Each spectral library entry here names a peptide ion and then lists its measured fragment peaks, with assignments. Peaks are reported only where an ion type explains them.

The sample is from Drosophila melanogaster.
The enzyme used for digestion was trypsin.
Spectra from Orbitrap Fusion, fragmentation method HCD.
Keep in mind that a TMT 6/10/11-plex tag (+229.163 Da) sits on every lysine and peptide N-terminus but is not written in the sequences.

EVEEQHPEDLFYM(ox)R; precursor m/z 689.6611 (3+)
-----
120.081   4 "imm(F)"
136.075   6 "imm(Y)"
158.092   4 "y1-NH3"
175.119   14 "y1"
199.107   10 "internal PE-CO"
227.102   7 "internal PE"
229.118   4 "internal VE"
230.170   24 "tag ion"
235.118   4 "internal HP"
258.155   3 "y2-CH4SO"
331.217   8 "a1"
342.129   27 "internal PED"
359.212   23 "b1"
421.218   7 "y3-CH4SO"
430.285   7 "a2"
455.212   8 "internal PEDL"
458.280   23 "b2"
491.244   7 "b6++"
559.327   7 "a3"
568.287   11 "y4-CH4SO"
587.322   48 "b3"
602.280   6 "internal PEDLF"
604.292   3 "b8++"
632.284   3 "y4"
661.805   22 "b9++"
668.327   5 "parent-CH4SO+++"
681.370   35 "y5-CH4SO"
716.365   73 "b4"
718.344   7 "b10++"
745.368   5 "y5"
796.397   27 "y6-CH4SO"
816.428   31 "a5"
826.412   3 "b5-H2O"
844.423   90 "b5"
860.395   4 "y6"
925.440   24 "y7-CH4SO"
953.487   9 "a6"
981.482   13 "b6"
989.438   5 "y7"
1022.492   100 "y8-CH4SO"
1086.490   8 "y8"
1159.550   5 "y9-CH4SO"
-----
Confidence: very strong

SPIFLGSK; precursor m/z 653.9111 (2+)
-----
120.081   3 "imm(F)"
183.150   15 "internal PI-CO"
211.145   14 "internal PI"
230.171   100 "tag ion"
233.165   3 "internal IF-CO"
261.160   2 "internal IF"
289.208   38 "a1"
317.203   74 "b1"
358.213   12 "internal PIF"
376.277   20 "y1"
414.256   3 "b2"
463.309   16 "y2"
471.298   2 "internal PIFL"
495.814   2 "y7++"
499.346   16 "a3"
502.320   1 "y3-H2O"
520.331   62 "y3"
527.341   25 "b3"
633.415   37 "y4"
644.907   7 "parent-H2O++"
646.415   12 "a4"
674.410   31 "b4"
759.500   4 "a5"
780.485   43 "y5"
787.494   15 "b5"
844.516   7 "b6"
893.569   7 "y6"
903.554   2 "a7"
931.549   4 "b7"
972.611   2 "y7-H2O"
990.622   43 "y7"
-----
Confidence: very strong

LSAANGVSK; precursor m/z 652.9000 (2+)
-----
230.170   100 "tag ion"
315.258   26 "a1"
343.253   36 "b1"
376.275   25 "y1"
402.290   5 "a2"
412.275   2 "b2-H2O"
430.285   27 "b2"
445.296   2 "y2-H2O"
463.307   37 "y2"
473.327   10 "a3"
483.312   3 "b3-H2O"
501.322   24 "b3"
544.364   5 "y3-H2O"
562.375   7 "y3"
572.359   22 "b4"
619.396   22 "y4"
643.894   11 "parent-H2O++"
644.386   18 "parent-NH3++"
658.407   4 "a5"
686.402   18 "b5"
715.430   3 "y5-H2O"
716.411   3 "y5-NH3"
733.439   23 "y5"
743.423   23 "b6"
804.476   24 "y6"
814.497   10 "a7"
842.492   21 "b7"
875.513   16 "y7"
929.524   8 "b8"
944.536   3 "y8-H2O"
945.519   3 "y8-NH3"
962.545   44 "y8"
-----
Confidence: very strong

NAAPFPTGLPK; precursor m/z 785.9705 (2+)
-----
120.081   4 "imm(F)"
217.133   6 "internal PF-CO"
230.170   69 "tag ion"
238.118   3 "internal PTG-H2O"
245.128   4 "internal PF"
256.129   5 "internal PTG"
316.217   5 "a1"
344.212   28 "b1"
369.212   6 "internal PTGL"
376.275   27 "y1"
387.255   20 "a2"
415.249   54 "b2"
458.291   17 "a3"
473.327   100 "y2"
486.286   74 "b3"
583.337   5 "b4"
586.411   5 "y3"
613.332   4 "internal PFPTGL"
643.433   12 "y4"
702.412   12 "a5"
730.407   23 "b5"
744.480   5 "y5"
841.533   39 "y6"
928.506   3 "b7"
985.529   9 "b8"
988.602   5 "y7"
1070.619   5 "a9"
1085.653   23 "y8"
1098.612   11 "b9"
1156.689   3 "y9"
-----
Confidence: very strong